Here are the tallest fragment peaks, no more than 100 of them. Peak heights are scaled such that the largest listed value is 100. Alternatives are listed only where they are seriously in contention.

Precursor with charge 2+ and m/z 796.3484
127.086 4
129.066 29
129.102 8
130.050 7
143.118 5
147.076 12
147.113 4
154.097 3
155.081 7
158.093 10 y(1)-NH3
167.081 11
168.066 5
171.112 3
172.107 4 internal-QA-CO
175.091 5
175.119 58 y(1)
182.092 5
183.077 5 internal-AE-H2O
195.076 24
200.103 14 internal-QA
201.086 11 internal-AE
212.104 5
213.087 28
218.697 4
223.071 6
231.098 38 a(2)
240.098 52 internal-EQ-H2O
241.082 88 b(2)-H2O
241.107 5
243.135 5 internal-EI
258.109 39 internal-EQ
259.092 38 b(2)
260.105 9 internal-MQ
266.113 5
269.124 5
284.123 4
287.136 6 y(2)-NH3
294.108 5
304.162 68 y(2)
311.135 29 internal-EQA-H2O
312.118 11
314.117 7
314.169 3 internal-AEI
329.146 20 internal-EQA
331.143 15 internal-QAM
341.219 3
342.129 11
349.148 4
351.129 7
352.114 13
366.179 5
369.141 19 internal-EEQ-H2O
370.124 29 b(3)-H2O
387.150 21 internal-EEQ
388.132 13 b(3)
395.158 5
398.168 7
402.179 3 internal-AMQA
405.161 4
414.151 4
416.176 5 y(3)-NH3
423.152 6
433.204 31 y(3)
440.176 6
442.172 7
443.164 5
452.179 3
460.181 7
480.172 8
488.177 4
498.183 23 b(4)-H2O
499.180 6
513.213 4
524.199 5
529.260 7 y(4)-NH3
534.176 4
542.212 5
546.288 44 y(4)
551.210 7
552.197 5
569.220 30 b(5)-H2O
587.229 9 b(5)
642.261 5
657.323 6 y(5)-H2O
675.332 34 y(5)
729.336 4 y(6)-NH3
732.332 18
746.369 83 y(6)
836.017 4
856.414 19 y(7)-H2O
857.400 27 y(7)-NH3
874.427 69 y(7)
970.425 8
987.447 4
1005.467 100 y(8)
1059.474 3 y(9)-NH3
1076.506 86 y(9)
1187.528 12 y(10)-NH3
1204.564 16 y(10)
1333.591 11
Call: EEEQAMQAEIEER
Assignment confidence: firm
Modifications: none | Precursor error: -0.6 ppm | Matched intensity: 75% | Bond coverage: 11 of 12 | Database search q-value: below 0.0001 | Species: Proteus mirabilis | Precursor neutral mass: 1590.682 Da | Residues the ladder does not order: none

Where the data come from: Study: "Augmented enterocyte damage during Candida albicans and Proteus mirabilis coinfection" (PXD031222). The study covers Candida albicans and Proteus mirabilis HI4320. Enzymatic digestion was performed using trypsin. Data were collected on Q Exactive HF.